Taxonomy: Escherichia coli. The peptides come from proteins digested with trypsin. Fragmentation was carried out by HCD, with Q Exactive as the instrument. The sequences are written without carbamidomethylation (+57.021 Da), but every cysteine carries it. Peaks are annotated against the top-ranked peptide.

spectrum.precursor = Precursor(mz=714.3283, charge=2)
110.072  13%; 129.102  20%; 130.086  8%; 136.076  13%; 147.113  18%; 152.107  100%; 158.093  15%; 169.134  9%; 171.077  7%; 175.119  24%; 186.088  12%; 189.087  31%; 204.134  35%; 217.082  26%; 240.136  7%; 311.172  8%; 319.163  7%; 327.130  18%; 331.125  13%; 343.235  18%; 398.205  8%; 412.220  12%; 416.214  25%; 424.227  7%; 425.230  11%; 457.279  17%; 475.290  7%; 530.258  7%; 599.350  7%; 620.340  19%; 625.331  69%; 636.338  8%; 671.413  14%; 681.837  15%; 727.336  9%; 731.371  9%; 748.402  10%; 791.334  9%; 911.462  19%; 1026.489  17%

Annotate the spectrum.
* 189.087 = a2
* 217.082 = b2
* 129.102 = y1-H2O
* 620.340 = y4
* 911.462 = y6
* 147.113 = y1
* 343.235 = y2
* 1026.489 = y7
* 457.279 = y3
* 331.125 = b3
* 136.076 = Imm-Y
* 748.402 = y5
* 731.371 = y5-NH3
* 130.086 = y1-NH3

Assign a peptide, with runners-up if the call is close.
1. SENADYQYNK(cr)K 99%

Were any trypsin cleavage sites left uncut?
Missed cleavages: none.

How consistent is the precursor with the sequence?
The theoretical value, m/z 714.3255, yields a relative error of +3.9 ppm.

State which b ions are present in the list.
b2 and b3.